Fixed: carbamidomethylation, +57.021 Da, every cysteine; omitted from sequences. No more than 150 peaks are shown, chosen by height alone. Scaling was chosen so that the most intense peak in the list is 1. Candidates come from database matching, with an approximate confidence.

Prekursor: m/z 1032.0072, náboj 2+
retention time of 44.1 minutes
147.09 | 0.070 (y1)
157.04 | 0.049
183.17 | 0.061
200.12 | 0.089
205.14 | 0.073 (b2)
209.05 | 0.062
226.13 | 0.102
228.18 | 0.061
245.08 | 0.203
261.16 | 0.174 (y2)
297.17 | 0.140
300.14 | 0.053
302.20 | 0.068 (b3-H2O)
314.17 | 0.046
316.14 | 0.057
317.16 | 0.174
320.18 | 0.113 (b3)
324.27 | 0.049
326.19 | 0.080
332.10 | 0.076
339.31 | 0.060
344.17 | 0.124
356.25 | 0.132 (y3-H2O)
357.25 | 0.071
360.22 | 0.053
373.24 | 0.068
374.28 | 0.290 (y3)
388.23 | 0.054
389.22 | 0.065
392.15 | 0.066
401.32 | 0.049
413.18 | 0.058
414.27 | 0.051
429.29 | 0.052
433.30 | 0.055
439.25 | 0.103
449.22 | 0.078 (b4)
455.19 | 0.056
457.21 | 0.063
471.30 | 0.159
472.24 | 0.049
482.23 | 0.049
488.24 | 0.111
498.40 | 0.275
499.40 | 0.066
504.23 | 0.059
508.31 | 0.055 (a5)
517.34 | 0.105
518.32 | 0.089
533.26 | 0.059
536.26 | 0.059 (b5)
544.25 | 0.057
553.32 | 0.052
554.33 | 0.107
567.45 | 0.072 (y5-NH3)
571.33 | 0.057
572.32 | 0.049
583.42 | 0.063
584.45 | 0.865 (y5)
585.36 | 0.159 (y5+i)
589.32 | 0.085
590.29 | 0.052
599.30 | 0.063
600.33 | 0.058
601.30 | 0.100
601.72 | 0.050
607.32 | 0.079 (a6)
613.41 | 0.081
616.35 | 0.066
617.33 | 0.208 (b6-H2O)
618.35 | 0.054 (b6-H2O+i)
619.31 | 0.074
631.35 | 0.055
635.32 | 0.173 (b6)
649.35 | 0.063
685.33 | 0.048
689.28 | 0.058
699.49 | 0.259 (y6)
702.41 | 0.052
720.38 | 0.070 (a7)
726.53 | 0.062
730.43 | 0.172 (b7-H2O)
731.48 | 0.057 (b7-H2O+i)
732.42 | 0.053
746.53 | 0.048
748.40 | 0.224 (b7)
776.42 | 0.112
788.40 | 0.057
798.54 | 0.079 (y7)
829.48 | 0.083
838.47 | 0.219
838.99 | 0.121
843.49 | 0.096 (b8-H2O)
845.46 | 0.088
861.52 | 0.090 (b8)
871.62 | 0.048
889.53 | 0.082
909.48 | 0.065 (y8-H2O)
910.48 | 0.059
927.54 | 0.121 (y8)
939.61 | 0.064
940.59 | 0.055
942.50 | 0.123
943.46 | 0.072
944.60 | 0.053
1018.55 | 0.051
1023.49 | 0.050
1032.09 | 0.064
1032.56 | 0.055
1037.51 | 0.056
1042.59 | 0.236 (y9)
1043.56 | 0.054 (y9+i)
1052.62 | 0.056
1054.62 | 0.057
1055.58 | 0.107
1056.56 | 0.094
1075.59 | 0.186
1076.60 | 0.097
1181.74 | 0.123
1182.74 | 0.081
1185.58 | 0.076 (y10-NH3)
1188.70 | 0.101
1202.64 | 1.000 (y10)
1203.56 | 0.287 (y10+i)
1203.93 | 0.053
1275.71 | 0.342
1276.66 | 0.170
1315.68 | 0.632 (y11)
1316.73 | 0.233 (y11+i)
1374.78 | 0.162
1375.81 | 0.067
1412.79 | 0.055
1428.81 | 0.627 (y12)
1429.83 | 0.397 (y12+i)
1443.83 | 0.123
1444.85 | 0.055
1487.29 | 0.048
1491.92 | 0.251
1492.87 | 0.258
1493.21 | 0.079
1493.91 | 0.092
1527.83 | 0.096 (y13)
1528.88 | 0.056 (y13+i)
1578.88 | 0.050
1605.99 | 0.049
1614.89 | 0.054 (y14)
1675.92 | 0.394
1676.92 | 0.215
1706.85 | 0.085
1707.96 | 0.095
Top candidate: GFDESVLICDEVDPILNK 99%
Modified residues: only the fixed ones; Elemental formula: C90H143N21O32S; Precursor error: +3.4 ppm; Bonds covered: 15 of 17; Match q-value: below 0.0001; Protein's organism: Nitrosopumilus maritimus; Precursor neutral mass: 2062.000 Da; Residues whose order the peaks leave open: G1-F2, P14-I15

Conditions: In terms of species, the sample is from Nitrosopumilus maritimus SCM1. Peptides were produced with trypsin as the protease. The instrument used was Orbitrap Fusion. Fragment masses are of low resolution, good to about 0.5 m/z.